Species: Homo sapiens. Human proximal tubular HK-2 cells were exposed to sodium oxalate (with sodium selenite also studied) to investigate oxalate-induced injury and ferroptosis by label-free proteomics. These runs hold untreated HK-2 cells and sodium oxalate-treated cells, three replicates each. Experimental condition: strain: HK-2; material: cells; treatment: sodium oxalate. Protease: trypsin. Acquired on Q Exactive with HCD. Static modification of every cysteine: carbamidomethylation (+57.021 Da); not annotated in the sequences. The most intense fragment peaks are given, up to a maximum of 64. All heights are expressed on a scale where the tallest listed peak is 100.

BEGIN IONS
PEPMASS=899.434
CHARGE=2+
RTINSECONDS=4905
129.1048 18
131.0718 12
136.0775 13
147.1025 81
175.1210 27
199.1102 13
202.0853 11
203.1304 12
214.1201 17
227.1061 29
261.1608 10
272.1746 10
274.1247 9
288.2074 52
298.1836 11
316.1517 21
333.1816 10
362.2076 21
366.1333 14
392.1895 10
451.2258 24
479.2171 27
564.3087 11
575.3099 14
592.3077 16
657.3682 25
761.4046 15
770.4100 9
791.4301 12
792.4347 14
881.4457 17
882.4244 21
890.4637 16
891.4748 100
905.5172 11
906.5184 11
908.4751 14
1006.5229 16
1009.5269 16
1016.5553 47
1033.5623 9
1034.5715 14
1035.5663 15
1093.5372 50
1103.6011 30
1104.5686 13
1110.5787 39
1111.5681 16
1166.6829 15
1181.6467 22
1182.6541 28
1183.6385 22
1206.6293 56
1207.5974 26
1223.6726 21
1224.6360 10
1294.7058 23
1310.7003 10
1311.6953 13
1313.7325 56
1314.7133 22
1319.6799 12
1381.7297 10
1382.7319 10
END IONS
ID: DNGGCALTTFSVLEGEK
Assignment confidence: 99%
Other contenders: none
PTMs: only the fixed ones
Theoretical neutral mass: 1796.8251 Da
Explained intensity: 23%
Source protein: Sterol O-acyltransferase 1 (SOAT1, P35610)
Protein positions: 88-104
Peptide ends: one end was not made by the enzyme
Residues the ladder does not order: D1-C5, S11-V12, L13-E14, G15-K17
Peaks accounted for: 1206.6293 (y11-NH3), 1093.5372 (y10-NH3), 1110.5787 (y10), 1294.7058 (y12), 316.1517 (y3-NH3), 1223.6726 (y11), 129.1048 (y1-H2O), 890.4637 (y8-H2O), 1009.5269 (y9), 761.4046 (y7), 908.4751 (y8), 575.3099 (y5), 202.0853 (a2), 333.1816 (y3)